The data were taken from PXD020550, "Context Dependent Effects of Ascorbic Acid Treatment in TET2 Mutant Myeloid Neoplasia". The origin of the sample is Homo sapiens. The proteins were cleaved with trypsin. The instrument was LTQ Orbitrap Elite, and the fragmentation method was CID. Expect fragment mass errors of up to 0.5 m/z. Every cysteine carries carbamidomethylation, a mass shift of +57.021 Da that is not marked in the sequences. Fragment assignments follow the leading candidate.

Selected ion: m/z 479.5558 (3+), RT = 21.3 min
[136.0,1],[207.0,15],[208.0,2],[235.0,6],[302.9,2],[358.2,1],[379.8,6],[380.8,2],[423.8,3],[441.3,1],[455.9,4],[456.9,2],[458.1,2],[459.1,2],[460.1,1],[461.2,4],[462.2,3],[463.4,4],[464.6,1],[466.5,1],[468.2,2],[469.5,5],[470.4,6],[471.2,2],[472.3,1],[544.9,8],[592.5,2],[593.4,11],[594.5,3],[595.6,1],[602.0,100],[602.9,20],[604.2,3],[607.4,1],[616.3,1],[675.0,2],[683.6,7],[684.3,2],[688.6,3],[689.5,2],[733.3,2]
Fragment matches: y4 at 604.2 | y5 at 733.3 | y6^2 at 423.8 | y8^2 at 544.9 | y9^2 at 602.0 | y10^2 at 683.6 | b2 at 235.0 | a2 at 207.0
Peptide call: AYNNQIEYEHR (prob. 0.99)
Monoisotopic mass: 1435.6480 Da; Matched intensity: 58%; Backbone bonds with an ion: 6 of 10; Protein match: Methylcytosine dioxygenase TET2 (TET2, Q6N021); Taxon: Homo sapiens